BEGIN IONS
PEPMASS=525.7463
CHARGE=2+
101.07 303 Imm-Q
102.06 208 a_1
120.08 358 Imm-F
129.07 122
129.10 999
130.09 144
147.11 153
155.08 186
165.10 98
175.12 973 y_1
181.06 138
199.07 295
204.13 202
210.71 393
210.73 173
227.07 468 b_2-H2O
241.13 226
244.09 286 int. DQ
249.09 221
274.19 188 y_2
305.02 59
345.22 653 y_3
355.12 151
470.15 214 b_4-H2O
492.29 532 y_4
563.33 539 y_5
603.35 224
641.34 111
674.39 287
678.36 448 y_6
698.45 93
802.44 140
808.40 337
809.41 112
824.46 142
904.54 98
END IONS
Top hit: EDQDAFAVR, probability 99%
Modifications: none
Molecular formula: C44H67N13O17
Calculated monoisotopic mass: 1049.4778 Da
Error: +0.2 ppm
Bond coverage: 6 of 8
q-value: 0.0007
Source protein: 3-ketoacyl-CoA thiolase (fadA, O32177)
Residues: 163-171
Taxon: Bacillus subtilis
Neutral mass: 1049.478 Da
Order taken from the database: E1-Q3

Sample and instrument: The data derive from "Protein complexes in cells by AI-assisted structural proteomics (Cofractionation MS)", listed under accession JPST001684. Source organism: Bacillus subtilis subsp. subtilis str. 168. The digesting enzyme was trypsin. Instrument = Q Exactive.